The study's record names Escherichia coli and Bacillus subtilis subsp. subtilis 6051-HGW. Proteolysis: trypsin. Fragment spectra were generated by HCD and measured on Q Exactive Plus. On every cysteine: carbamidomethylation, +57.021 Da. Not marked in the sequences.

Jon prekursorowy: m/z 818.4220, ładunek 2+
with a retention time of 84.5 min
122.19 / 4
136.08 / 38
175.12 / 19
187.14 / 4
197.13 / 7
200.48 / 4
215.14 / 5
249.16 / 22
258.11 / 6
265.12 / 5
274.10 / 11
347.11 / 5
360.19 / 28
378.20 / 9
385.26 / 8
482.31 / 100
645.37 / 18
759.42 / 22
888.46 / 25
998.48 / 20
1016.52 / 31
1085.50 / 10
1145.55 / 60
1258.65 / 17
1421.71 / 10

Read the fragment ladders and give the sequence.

The uncharged mass of the precursor at m/z 818.4220 (2+) is 1634.829 Da.

The y series is read from the C-terminus and starts from water plus a proton (19.018):
y1 175.12: +156.10 = R
y3 385.26: +210.14 = a mass that would fit L/I + P
y4 482.31: +97.05 = P
y5 645.37: +163.06 = Y
y6 759.42: +114.05 = N
y7 888.46: +129.04 = E
y8 1016.52: +128.06 = Q
y9 1145.55: +129.03 = E
y10 1258.65: +113.10 = L/I
y11 1421.71: +163.06 = Y
Going from the last y ion to the whole peptide (MH+): 214.13 = a mass that would fit L/I + T

b ions: N-terminus first, starting mass one proton (1.007):
b2 215.14: +214.13 = a mass that would fit L/I + T
b3 378.20: +163.06 = Y

Combined: [214.13]YLEQENYP[210.14]R. These steps give only the mass of each gap. Each L may be isoleucine.

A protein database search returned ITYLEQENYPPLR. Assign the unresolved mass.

214.13 Da is IT, whose residues add up to 214.132.
210.14 Da is PL, whose residues add up to 210.137.
Total: 1634.830 Da calculated, 1634.829 Da from the precursor.

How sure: 99%
Assigned peaks: y4 (482.31), y9 (1145.55), Y immonium (136.08), y8 (1016.52), b3-H2O (360.19), y7 (888.46), y6 (759.42), y1 (175.12), y5 (645.37), y10 (1258.65), y11 (1421.71), b3 (378.20), y3 (385.26), b2-H2O (197.13), internal EQ (258.11), b2 (215.14), internal TY (265.12), a2 (187.14)